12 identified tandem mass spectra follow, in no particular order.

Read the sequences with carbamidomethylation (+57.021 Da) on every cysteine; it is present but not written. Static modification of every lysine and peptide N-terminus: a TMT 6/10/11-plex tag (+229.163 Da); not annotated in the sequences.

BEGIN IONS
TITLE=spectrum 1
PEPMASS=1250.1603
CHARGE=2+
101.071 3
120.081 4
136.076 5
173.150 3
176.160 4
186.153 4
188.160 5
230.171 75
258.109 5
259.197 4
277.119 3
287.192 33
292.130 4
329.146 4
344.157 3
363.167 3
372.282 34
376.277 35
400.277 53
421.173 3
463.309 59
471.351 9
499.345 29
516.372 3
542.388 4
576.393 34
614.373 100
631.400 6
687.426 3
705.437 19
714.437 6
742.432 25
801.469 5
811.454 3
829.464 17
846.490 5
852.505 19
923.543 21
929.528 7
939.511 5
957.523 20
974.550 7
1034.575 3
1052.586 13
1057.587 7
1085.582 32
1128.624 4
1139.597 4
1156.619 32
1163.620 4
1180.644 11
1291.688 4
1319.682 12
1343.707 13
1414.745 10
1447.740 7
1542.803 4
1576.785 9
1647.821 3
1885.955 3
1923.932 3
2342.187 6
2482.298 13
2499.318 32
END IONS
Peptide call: GIVDQSQQAYQEAFEISK, 99%
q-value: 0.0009
Labelled peaks: 376.277 y1 +K, 463.309 y2 +S, 576.393 y3 +I, 705.437 y4 +E, 852.505 y5 +F, 923.543 y6 +A, 1052.586 y7 +E, 1180.644 y8 +Q, 1343.707 y9 +Y, 1414.745 y10 +A, 1542.803 y11 +Q, 1885.955 y14 +QSQ, 287.192 b1 +G, 400.277 b2 +I, 499.345 b3 +V, 614.373 b4 +D, 742.432 b5 +Q, 829.464 b6 +S, 957.523 b7 +Q, 1085.582 b8 +Q, 1156.619 b9 +A, 1319.682 b10 +Y, 1447.740 b11 +Q, 1576.785 b12 +E, 1647.821 b13 +A, 1923.932 b15 +FE, 687.426 y4-H2O, 1034.575 y7-H2O, 1163.620 y8-NH3, 811.454 b6-H2O, 939.511 b7-H2O, 1139.597 b9-NH3, 259.197 a1, 372.282 a2, 471.351 a3, 714.437 a5, 801.469 a6, 929.528 a7, 1057.587 a8, 1128.624 a9, 1291.688 a10, 2499.318 parent, 258.109 internal QE, 277.119 internal FE, 292.130 internal YQ, 329.146 internal QEA, 344.157 internal QSQ, 363.167 internal QAY, 421.173 internal YQE, 101.071 Q immonium, 120.081 F immonium, 136.076 Y immonium, 230.171 intact tag

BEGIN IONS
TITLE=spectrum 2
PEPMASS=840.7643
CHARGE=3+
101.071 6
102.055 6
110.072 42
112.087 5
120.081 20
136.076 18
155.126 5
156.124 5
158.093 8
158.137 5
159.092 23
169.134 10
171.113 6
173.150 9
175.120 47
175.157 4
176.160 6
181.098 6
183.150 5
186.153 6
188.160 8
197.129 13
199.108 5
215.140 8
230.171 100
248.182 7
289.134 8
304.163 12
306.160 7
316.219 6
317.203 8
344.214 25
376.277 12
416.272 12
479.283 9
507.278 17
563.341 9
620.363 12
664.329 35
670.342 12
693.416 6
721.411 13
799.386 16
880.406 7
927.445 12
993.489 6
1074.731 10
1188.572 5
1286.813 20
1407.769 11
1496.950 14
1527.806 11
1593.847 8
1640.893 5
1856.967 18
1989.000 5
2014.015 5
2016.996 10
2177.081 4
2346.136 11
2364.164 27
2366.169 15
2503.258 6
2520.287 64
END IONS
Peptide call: NYYEQWGKLTDCVVMR, 99%
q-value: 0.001
Labelled peaks: 175.120 y1 +R, 306.160 y2 +M, 664.329 y5 +CVV, 880.406 y7 +TD, 993.489 y8 +L, 1407.769 y10 +GK, 1593.847 y11 +W, 2014.015 y14 +YEQ, 2177.081 y15 +Y, 344.214 b1 +N, 507.278 b2 +Y, 670.342 b3 +Y, 799.386 b4 +E, 927.445 b5 +Q, 1527.806 b8 +WGK, 1640.893 b9 +L, 1856.967 b11 +TD, 2016.996 b12 +C, 158.093 y1-NH3, 289.134 y2-NH3, 316.219 a1, 479.283 a2, 1989.000 a12, 2520.287 parent, 101.071 Q immonium, 102.055 E immonium, 112.087 R-NH3 immonium, 136.076 Y immonium, 159.092 W immonium, 230.171 intact tag

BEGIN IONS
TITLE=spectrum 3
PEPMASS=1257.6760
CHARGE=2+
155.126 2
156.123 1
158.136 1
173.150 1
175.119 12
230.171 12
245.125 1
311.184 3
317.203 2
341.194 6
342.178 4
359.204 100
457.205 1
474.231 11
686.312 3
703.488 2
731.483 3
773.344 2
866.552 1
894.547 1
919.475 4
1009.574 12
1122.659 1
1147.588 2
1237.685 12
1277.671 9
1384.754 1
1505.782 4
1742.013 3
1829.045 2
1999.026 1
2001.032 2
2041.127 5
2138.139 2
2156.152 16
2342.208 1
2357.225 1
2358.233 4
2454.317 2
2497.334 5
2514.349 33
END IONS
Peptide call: SGKYDLDFKSPDDPSR, 99%
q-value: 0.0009
Labelled peaks: 175.119 y1 +R, 359.204 y3 +PS, 474.231 y4 +D, 686.312 y6 +PD, 773.344 y7 +S, 1277.671 y9 +FK, 1505.782 y11 +LD, 317.203 b1 +S, 731.483 b3 +GK, 894.547 b4 +Y, 1009.574 b5 +D, 1122.659 b6 +L, 1237.685 b7 +D, 1384.754 b8 +F, 1742.013 b9 +K, 1829.045 b10 +S, 2041.127 b12 +PD, 2156.152 b13 +D, 245.125 y2-NH3, 341.194 y3-H2O, 342.178 y3-NH3, 457.205 y4-NH3, 2138.139 b13-H2O, 703.488 a3, 866.552 a4, 2514.349 parent, 230.171 intact tag

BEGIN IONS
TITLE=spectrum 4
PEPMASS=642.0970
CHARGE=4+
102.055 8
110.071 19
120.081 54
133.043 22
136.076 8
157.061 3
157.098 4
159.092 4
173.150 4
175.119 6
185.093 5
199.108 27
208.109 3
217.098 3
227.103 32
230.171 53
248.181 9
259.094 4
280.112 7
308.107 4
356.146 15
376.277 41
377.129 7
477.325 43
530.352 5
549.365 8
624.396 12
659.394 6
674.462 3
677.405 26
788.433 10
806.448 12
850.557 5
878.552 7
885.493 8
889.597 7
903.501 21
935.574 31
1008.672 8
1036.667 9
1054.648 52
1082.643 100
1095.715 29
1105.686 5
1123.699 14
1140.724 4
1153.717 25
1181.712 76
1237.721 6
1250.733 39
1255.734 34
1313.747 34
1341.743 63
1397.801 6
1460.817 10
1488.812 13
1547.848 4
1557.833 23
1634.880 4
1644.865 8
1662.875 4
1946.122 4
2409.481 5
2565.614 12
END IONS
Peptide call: SKGFGFVCFSSPEEATK, 99%
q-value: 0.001
Labelled peaks: 376.277 y1 +K, 477.325 y2 +T, 677.405 y4 +EA, 806.448 y5 +E, 903.501 y6 +P, 674.462 b2 +SK, 878.552 b4 +GF, 935.574 b5 +G, 1082.643 b6 +F, 1181.712 b7 +V, 1341.743 b8 +C, 1488.812 b9 +F, 788.433 b10++ +S, 1662.875 b11 +S, 530.352 y3-H2O, 659.394 y4-H2O, 885.493 y6-H2O, 1557.833 b10-H2O, 1644.865 b11-H2O, 850.557 a4, 1054.648 a6, 1153.717 a7, 1313.747 a8, 1460.817 a9, 1634.880 a11, 157.098 internal SP-CO, 185.093 internal SP, 199.108 internal PE-CO, 227.103 internal PE, 259.094 internal EE, 280.112 internal CF-CO, 308.107 internal CF, 356.146 internal PEE, 102.055 E immonium, 120.081 F immonium, 133.043 C(cam) immonium, 230.171 intact tag

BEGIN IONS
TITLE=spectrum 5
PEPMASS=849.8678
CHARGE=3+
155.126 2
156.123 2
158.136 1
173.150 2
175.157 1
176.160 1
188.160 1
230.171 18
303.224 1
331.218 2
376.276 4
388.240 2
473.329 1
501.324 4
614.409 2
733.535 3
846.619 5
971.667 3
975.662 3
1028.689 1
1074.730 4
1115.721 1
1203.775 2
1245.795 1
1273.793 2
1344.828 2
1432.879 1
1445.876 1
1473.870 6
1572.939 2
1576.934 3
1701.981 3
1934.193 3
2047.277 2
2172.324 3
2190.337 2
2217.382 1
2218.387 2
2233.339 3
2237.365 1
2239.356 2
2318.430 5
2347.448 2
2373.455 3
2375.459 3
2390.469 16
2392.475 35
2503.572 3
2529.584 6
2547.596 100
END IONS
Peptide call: TGLIKGSGTAEVELKK, 99%
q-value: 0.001
Labelled peaks: 376.276 y1 +K, 733.535 y2 +K, 846.619 y3 +L, 975.662 y4 +E, 1074.730 y5 +V, 1203.775 y6 +E, 1432.879 y9 +GTA, 1576.934 y11 +GS, 1934.193 y12 +K, 2047.277 y13 +I, 2217.382 y15 +GL, 331.218 b1 +T, 388.240 b2 +G, 501.324 b3 +L, 614.409 b4 +I, 971.667 b5 +K, 1028.689 b6 +G, 1115.721 b7 +S, 1273.793 b9 +GT, 1344.828 b10 +A, 1473.870 b11 +E, 1572.939 b12 +V, 1701.981 b13 +E, 2172.324 b15 +LK, 303.224 a1, 473.329 a3, 1245.795 a9, 1445.876 a11, 2547.596 parent, 230.171 intact tag, 2218.387 y15 isotope

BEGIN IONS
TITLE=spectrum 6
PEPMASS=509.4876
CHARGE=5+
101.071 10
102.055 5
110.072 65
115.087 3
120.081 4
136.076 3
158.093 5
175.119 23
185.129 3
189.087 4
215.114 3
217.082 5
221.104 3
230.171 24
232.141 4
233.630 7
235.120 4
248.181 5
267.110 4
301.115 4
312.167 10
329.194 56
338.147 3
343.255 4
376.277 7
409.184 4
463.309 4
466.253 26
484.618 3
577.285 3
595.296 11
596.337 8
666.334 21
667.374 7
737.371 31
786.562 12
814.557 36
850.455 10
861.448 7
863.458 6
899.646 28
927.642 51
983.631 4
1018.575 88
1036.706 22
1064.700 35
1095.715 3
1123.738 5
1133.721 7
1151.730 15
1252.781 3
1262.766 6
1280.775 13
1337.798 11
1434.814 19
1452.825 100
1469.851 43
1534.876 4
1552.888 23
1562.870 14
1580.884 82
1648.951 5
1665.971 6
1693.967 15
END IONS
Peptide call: INKLHSEGDQLLAAEHPGR, 99%
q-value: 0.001
Labelled peaks: 175.119 y1 +R, 232.141 y2 +G, 329.194 y3 +P, 466.253 y4 +H, 233.630 y4++, 595.296 y5 +E, 666.334 y6 +A, 737.371 y7 +A, 850.455 y8 +L, 343.255 b1 +I, 814.557 b3 +NK, 927.642 b4 +L, 1064.700 b5 +H, 1151.730 b6 +S, 1280.775 b7 +E, 1337.798 b8 +G, 1452.825 b9 +D, 1580.884 b10 +Q, 1693.967 b11 +L, 158.093 y1-NH3, 215.114 y2-NH3, 312.167 y3-NH3, 1133.721 b6-H2O, 1262.766 b7-H2O, 1434.814 b9-H2O, 1562.870 b10-H2O, 786.562 a3, 899.646 a4, 1036.706 a5, 1123.738 a6, 1252.781 a7, 1552.888 a10, 1665.971 a11, 185.129 internal LA, 189.087 internal SE-CO, 217.082 internal SE, 235.120 internal HP, 267.110 internal EH, 301.115 internal GDQ, 338.147 internal AEH, 409.184 internal AAEH, 101.071 Q immonium, 102.055 E immonium, 110.072 H immonium, 230.171 intact tag

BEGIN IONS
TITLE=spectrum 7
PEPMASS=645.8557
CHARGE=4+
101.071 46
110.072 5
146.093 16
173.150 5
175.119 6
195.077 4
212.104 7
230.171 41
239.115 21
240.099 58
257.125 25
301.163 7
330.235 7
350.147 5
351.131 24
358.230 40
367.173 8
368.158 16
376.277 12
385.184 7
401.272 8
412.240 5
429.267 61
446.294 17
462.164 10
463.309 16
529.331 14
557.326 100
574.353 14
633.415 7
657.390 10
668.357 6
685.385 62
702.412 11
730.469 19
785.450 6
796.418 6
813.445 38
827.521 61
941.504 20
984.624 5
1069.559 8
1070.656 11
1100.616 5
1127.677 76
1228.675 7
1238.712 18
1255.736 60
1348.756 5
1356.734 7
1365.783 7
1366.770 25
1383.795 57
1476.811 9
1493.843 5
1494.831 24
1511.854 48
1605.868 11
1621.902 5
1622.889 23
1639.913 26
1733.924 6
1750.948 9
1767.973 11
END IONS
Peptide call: QAQQQQQQQQGSRPPGLSK, 99%
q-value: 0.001
Labelled peaks: 376.277 y1 +K, 463.309 y2 +S, 633.415 y4 +GL, 730.469 y5 +P, 827.521 y6 +P, 1070.656 y8 +SR, 1127.677 y9 +G, 1255.736 y10 +Q, 1383.795 y11 +Q, 1511.854 y12 +Q, 1639.913 y13 +Q, 1767.973 y14 +Q, 358.230 b1 +Q, 429.267 b2 +A, 557.326 b3 +Q, 685.385 b4 +Q, 813.445 b5 +Q, 941.504 b6 +Q, 1069.559 b7 +Q, 1238.712 y10-NH3, 1365.783 y11-H2O, 1366.770 y11-NH3, 1493.843 y12-H2O, 1494.831 y12-NH3, 1621.902 y13-H2O, 1622.889 y13-NH3, 1750.948 y14-NH3, 412.240 b2-NH3, 668.357 b4-NH3, 796.418 b5-NH3, 330.235 a1, 401.272 a2, 529.331 a3, 657.390 a4, 785.450 a5, 257.125 internal QQ, 301.163 internal GSR, 385.184 internal QQQ, 101.071 Q immonium, 230.171 intact tag

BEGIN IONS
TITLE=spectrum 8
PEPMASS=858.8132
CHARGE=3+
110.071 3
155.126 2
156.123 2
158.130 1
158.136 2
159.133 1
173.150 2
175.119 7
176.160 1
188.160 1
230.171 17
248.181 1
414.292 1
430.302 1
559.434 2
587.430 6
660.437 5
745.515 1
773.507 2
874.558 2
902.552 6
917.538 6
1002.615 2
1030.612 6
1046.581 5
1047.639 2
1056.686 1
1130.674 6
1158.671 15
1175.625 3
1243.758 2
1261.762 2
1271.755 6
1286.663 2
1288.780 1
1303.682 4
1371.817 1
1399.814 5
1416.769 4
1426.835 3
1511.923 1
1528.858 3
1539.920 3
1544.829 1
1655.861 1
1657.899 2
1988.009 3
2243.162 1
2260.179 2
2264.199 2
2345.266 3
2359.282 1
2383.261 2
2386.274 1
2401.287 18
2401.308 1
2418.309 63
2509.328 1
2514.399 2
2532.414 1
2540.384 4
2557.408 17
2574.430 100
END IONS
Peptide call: KWEQQLQEEQEQKR, 99%
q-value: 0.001
Labelled peaks: 175.119 y1 +R, 660.437 y3 +QK, 917.538 y5 +QE, 1046.581 y6 +E, 1175.625 y7 +E, 1303.682 y8 +Q, 1416.769 y9 +L, 1544.829 y10 +Q, 1988.009 y13 +WEQ, 587.430 b1 +K, 773.507 b2 +W, 902.552 b3 +E, 1030.612 b4 +Q, 1158.671 b5 +Q, 1271.755 b6 +L, 1399.814 b7 +Q, 1528.858 b8 +E, 1657.899 b9 +E, 1286.663 y8-NH3, 1655.861 y11-NH3, 559.434 a1, 745.515 a2, 874.558 a3, 1002.615 a4, 1130.674 a5, 1243.758 a6, 1371.817 a7, 2574.430 parent, 230.171 intact tag

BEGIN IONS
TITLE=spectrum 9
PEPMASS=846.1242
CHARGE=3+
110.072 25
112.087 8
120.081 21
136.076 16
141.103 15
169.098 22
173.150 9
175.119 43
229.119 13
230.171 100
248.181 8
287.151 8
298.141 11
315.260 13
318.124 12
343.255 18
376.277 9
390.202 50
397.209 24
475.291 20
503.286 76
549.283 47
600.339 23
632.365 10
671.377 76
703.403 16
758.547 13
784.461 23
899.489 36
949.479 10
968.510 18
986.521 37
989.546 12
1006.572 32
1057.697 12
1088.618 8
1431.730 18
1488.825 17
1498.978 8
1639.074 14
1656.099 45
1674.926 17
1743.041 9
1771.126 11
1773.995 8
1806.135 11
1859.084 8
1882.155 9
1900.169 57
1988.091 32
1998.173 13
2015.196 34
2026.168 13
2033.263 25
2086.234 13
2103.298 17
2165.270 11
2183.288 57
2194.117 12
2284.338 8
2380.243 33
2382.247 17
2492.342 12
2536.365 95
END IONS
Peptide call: LTGMAFRVPTANVSVVDLTCR, 99%
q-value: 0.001
Labelled peaks: 175.119 y1 +R, 549.283 y4 +LTC, 949.479 y8, 1431.730 y13, 2194.117 y20, 343.255 b1 +L, 632.365 b4 +TGM, 703.403 b5 +A, 1006.572 b7 +FR, 1488.825 b12, 1674.926 b14 +VS, 1773.995 b15 +V, 1988.091 b17 +VD, 318.124 y2-NH3, 989.546 b7-NH3, 1088.618 b8-NH3, 315.260 a1, 2536.365 parent, 112.087 R-NH3 immonium, 120.081 F immonium, 230.171 intact tag

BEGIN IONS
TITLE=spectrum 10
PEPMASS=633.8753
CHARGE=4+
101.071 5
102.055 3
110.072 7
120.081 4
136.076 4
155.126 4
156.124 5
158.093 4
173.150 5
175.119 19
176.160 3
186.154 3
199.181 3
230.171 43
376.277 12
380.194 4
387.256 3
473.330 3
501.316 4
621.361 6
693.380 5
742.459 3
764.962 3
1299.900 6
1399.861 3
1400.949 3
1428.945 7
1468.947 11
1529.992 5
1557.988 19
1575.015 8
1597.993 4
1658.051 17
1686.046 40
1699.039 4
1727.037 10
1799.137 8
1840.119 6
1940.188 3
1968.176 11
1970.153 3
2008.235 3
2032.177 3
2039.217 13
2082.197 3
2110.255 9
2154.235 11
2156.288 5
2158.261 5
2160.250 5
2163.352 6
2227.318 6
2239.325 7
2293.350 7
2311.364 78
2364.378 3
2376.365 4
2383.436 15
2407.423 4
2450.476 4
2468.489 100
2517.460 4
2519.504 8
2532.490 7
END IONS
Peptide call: M[Oxidation]QLAKKEEELQAALAR, 90%
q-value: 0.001
Labelled peaks: 175.119 y1 +R, 501.316 y5, 742.459 y7 +LQ, 2156.288 y15, 2032.177 b11, 158.093 y1-NH3, 1468.947 b7-CH4SO, 1597.993 b8-CH4SO, 1727.037 b9-CH4SO, 1840.119 b10-CH4SO, 1968.176 b11-CH4SO, 2039.217 b12-CH4SO, 2110.255 b13-CH4SO, 2532.490 parent, 101.071 Q immonium, 102.055 E immonium, 230.171 intact tag

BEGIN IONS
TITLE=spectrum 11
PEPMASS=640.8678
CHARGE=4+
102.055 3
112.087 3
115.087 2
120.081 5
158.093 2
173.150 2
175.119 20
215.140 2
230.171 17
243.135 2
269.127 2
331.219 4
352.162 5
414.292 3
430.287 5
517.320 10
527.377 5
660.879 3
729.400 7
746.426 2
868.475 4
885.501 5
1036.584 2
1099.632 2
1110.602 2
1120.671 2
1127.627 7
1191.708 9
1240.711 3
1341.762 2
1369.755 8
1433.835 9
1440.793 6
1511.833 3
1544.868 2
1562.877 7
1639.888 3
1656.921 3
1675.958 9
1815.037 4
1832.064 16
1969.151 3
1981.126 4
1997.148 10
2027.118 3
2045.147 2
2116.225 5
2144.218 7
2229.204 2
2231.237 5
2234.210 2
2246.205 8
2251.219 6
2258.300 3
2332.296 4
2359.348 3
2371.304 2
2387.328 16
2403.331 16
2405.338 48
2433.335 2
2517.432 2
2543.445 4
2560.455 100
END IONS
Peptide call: TVSPDRLELEAAQKFLER, 99%
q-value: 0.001
Labelled peaks: 175.119 y1 +R, 1120.671 y7, 1191.708 y8 +A, 660.879 y9++ +E, 1433.835 y10 +L, 1562.877 y11 +E, 1675.958 y12 +L, 1832.064 y13 +R, 331.219 b1 +T, 430.287 b2 +V, 517.320 b3 +S, 729.400 b5 +PD, 885.501 b6 +R, 1127.627 b8 +LE, 1240.711 b9 +L, 1369.755 b10 +E, 1440.793 b11 +A, 1511.833 b12 +A, 1639.888 b13 +Q, 1997.148 b14 +K, 2144.218 b15 +F, 158.093 y1-NH3, 1544.868 y11-H2O, 1815.037 y13-NH3, 2027.118 y15-NH3, 868.475 b6-NH3, 1110.602 b8-NH3, 1099.632 a8, 1341.762 a10, 1969.151 a14, 2116.225 a15, 2560.455 parent, 102.055 E immonium, 112.087 R-NH3 immonium, 120.081 F immonium, 230.171 intact tag

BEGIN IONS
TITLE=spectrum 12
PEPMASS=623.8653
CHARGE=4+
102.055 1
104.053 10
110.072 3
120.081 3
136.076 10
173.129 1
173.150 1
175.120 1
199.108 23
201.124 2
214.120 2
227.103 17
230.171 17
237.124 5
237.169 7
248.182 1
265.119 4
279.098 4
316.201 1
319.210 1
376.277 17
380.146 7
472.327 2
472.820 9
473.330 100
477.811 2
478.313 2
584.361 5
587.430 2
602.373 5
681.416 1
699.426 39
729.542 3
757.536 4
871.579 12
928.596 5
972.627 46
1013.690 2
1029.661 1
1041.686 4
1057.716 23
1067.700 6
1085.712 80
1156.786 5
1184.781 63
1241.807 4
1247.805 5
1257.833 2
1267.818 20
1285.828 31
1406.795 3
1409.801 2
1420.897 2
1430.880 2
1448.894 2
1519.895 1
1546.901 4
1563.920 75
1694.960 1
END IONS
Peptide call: KGINTLVTYDMVPEPK, 99%
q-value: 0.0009
Labelled peaks: 376.277 y1 +K, 473.330 y2 +P, 237.169 y2++, 602.373 y3 +E, 699.426 y4 +P, 587.430 b1 +K, 757.536 b3 +GI, 871.579 b4 +N, 972.627 b5 +T, 1085.712 b6 +L, 1184.781 b7 +V, 1285.828 b8 +T, 1448.894 b9 +Y, 1563.920 b10 +D, 1694.960 b11 +M, 584.361 y3-H2O, 681.416 y4-H2O, 477.811 b5-H2O++, 1067.700 b6-H2O, 1267.818 b8-H2O, 1430.880 b9-H2O, 1546.901 b10-NH3, 729.542 a3, 1057.716 a6, 1156.786 a7, 1257.833 a8, 1420.897 a9, 173.129 internal VT-CO, 199.108 internal PE-CO, 201.124 internal VT, 227.103 internal PE, 237.124 internal TY-CO, 265.119 internal TY, 279.098 internal YD, 380.146 internal TYD, 102.055 E immonium, 104.053 M immonium, 136.076 Y immonium, 230.171 intact tag, 478.313 b5-H2O++ isotope

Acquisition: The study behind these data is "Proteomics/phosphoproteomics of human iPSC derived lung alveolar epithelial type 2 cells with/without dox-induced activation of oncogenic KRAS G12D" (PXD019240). The sample comes from Homo sapiens. Protease for the digest: trypsin. Analysis was carried out on Q Exactive HF-X. The software merged each recognised isotope cluster into one peak at charge 1.